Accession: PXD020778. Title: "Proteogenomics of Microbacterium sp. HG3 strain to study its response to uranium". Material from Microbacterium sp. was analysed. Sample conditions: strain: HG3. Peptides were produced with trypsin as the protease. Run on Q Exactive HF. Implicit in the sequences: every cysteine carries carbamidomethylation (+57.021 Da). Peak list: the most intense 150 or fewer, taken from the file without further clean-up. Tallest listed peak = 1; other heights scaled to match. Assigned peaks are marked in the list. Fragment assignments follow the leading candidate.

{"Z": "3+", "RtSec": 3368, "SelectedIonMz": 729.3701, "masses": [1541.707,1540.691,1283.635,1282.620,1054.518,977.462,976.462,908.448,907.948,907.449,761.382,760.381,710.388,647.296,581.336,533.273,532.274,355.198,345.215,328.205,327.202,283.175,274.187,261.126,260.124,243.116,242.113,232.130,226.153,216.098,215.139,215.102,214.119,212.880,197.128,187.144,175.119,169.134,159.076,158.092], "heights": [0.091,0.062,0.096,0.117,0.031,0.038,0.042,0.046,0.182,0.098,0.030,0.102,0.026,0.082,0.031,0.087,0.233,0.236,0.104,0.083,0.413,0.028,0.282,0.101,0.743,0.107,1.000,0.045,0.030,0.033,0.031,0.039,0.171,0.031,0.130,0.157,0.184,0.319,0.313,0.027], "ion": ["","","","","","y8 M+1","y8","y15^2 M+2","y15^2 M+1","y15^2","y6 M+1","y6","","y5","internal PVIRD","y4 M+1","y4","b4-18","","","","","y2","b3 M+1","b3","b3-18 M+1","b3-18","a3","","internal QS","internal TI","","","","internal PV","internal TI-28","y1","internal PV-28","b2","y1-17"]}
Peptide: TGTIPVIRDEQSEIDEEVR, 99%
Modified residues: none
Precursor mass error: +1.0 ppm
Observed mass: 2185.088 Da
Order not shown by the fragments: T1-G2, P5-Q11, S12-E13